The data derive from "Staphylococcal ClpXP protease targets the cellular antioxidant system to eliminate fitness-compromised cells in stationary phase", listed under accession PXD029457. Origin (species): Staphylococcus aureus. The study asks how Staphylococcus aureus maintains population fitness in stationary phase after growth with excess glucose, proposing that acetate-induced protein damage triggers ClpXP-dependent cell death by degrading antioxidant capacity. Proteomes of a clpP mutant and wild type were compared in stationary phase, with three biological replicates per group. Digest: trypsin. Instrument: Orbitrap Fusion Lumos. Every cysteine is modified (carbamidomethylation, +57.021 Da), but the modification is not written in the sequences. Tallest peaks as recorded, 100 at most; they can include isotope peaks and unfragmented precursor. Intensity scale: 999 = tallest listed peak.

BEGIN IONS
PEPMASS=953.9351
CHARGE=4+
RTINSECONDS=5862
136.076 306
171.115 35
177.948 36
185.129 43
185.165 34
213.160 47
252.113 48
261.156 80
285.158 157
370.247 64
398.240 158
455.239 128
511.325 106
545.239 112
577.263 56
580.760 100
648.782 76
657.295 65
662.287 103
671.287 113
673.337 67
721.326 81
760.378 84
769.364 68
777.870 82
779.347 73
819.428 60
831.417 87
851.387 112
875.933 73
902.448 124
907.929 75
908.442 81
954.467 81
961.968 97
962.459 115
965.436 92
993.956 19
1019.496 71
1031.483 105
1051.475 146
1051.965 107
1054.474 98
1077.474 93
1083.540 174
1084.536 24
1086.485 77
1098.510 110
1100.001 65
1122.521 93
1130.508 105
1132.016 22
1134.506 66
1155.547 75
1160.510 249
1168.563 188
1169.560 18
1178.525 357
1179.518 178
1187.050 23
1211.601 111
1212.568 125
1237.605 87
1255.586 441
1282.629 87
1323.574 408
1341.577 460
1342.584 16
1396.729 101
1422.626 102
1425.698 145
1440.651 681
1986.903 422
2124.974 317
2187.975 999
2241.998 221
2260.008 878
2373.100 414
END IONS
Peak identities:
y2: 261.156
y4: 455.239
y6: 673.337
y7: 760.378
y8: 831.417
y9: 902.448
y10: 1031.483
y11: 1168.563
y12: 1255.586
y14: 1425.698
y15(2+): 777.870
y16(2+): 851.387
y17(2+): 907.929
y18(2+): 965.436
y19: 1986.903
y19(2+): 993.956
y20(2+): 1051.475
y22: 2260.008
y22(2+): 1130.508
y23: 2373.100
y23(2+): 1187.050
b9: 1077.474
b10: 1178.525
b11: 1341.577
b11(2+): 671.287
b12: 1440.651
y15-NH3(2+): 769.364
y17-CH4SO(2+): 875.933
y21-CH4SO: 2124.974
y21-NH3(2+): 1086.485
y22-CH4SO(2+): 1098.510
b5-H2O: 545.239
b10-H2O: 1160.510
b10-H2O(2+): 580.760
b11-H2O: 1323.574
b11-H2O(2+): 662.287
b12-H2O: 1422.626
b20-NH3: 2241.998
GI internal: 171.115
LA internal: 185.129
VL-CO internal: 185.165
VL internal: 213.160
immonium Y: 136.076
y11 M+1: 1169.560
b10 M+1: 1179.518
b11 M+1: 1342.584
Plausible peptides: {"EGYNVVDHYTYVLASDGDLM[+15.9949]EGISHEAASFAGHNK": 0.99}
Formula: C166H242N44O58S
Theoretical neutral mass: 3811.7060 Da
Intensity explained: 69%
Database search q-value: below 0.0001
Protein: Transketolase (tkt, P66962)
Neutral mass: 3811.711 Da
Order taken from the database: E1-Y9, A14-S15, G22-I23, F30-A31, G32-H33, N34-K35